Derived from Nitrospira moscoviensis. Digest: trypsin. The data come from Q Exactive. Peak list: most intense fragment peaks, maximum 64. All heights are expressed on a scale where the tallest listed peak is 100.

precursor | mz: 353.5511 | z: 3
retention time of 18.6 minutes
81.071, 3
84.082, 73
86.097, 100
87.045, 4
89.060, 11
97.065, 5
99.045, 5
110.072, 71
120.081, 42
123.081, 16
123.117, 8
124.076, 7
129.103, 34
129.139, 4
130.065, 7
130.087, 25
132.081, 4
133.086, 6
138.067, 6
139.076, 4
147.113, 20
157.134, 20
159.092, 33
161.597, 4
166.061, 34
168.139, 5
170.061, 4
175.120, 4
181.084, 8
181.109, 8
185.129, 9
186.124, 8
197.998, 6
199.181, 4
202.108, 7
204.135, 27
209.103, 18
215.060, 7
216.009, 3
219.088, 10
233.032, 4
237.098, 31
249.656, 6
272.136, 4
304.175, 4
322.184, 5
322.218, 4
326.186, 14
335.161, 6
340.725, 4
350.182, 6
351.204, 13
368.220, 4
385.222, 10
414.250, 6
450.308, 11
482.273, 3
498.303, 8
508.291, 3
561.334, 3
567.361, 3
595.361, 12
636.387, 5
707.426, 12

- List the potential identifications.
  IIRDPLFGK
Assignment confidence: near certain

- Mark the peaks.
  84.082 (K-NH3 immonium), 86.097 (L/I immonium), 120.081 (F immonium), 129.103 (y1-H2O), 130.087 (y1-NH3), 147.113 (y1), 186.124 (y2-H2O), 199.181 (a2), 204.135 (y2), 249.656 (b4 2+), 351.204 (y3), 385.222 (int(IRD)), 482.273 (int(IRDP)), 498.303 (b4), 567.361 (a5), 595.361 (b5)

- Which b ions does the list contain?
  b4 and b5.

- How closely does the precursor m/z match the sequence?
  Theoretical m/z = 353.5501, thus error = +2.9 ppm.